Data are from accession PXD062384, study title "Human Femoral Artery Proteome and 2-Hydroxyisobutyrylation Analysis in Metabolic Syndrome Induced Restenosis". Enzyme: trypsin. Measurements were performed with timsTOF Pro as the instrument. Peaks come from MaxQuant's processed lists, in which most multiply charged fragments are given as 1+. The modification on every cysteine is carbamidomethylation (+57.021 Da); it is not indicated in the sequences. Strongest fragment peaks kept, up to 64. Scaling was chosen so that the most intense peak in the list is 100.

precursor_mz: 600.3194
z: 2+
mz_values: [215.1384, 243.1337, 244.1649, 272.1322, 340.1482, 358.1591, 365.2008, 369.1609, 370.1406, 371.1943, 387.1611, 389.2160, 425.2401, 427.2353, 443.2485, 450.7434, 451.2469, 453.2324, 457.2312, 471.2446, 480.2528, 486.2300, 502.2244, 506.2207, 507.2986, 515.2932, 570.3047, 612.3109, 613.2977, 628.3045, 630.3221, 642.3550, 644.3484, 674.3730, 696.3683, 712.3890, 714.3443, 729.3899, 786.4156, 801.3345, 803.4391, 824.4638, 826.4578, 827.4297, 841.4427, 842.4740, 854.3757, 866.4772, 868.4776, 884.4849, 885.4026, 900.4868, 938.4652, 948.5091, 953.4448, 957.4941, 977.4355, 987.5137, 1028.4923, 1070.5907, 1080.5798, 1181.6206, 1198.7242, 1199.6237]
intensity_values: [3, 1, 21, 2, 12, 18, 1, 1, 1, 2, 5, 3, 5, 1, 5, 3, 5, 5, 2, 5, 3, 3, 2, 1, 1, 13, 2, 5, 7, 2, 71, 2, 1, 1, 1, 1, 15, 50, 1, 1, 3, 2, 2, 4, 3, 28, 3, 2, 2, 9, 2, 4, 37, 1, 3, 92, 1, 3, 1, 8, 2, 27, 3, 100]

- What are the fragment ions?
  244.1649 = y2 +PK, 515.2932 = y4 +RD, 630.3221 = y5 +N(+0.98), 729.3899 = y6 +V, 365.2008 = y6++, 842.4740 = y7 +L, 957.4941 = y8 +D, 1070.5907 = y9 +I, 243.1337 = b2 +EI, 358.1591 = b3 +D, 471.2446 = b4 +L, 570.3047 = b5 +V, 841.4427 = b7 +N(+0.98)R, 612.3109 = y5-H2O, 613.2977 = y5-NH3, 824.4638 = y7-H2O, 340.1482 = b3-H2O, 453.2324 = b4-H2O, 938.4652 = b8-H2O, 215.1384 = a2, 443.2485 = a4, 1199.6237 = p, 387.1611 = internal-N(+0.98)RD, 486.2300 = internal-VN(+0.98)RD

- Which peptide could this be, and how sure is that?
  EIDLVN(+0.98)RDPK
Reliability: 99%
Not ruled out: none

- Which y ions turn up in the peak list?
  y2, y4, y5, y6, y7, y8 and y9.

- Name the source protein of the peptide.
  Caveolin-1 (CAV1, Q03135), residues 48 to 57; number of other genes with the same peptide: 1.